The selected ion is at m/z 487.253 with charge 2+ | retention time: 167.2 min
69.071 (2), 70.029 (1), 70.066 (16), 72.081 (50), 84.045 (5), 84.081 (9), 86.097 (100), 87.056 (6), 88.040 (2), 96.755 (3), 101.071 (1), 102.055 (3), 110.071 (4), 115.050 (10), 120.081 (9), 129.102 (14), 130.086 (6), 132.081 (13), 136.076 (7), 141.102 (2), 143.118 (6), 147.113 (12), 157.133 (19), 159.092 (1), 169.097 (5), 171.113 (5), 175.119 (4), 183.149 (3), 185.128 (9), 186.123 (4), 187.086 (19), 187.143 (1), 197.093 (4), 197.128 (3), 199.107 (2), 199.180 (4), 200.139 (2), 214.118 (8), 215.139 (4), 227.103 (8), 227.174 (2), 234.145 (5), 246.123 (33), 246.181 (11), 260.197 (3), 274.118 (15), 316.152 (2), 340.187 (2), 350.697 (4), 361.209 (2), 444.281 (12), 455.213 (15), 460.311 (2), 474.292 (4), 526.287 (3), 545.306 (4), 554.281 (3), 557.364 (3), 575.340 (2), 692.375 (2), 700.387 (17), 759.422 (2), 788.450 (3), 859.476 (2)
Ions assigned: imm(L/I) = 86.097, imm(V) = 72.081, a2 = 246.123, y6 = 700.387, imm(P) = 70.066, internal PEID = 455.213, b2 = 274.118, y1-H2O = 129.102, y1 = 147.113, y2 = 246.181, imm(K-NH3) = 84.081, internal PE = 227.103, y1-NH3 = 130.086, imm(E-H2O) = 84.045, y6²⁺ = 350.697, y4 = 474.292, imm(E) = 102.055, internal PEIDV = 554.281, internal PE-CO = 199.107, internal PEI = 340.187, y3 = 361.209, imm(D) = 88.040, imm(W) = 159.092
Possible peptides:
1. SWPEIDVK (prob. 99%)
Molecular formula: C45H68N10O14 | Bonds covered: 5 of 7 | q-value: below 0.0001 | Protein: Malic enzyme (TRIADDRAFT_50795, B3S6Z9) | Residues: 100-107 | Observed mass: 972.491 Da | Order not shown by the fragments: S1-W2, P3-E4

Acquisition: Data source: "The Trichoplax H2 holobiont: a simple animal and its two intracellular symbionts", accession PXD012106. Material from Trichoplax sp. H2 was analysed. Sample details: material: whole animals. For digestion, trypsin was used. Spectra were recorded on Q Exactive using HCD fragmentation.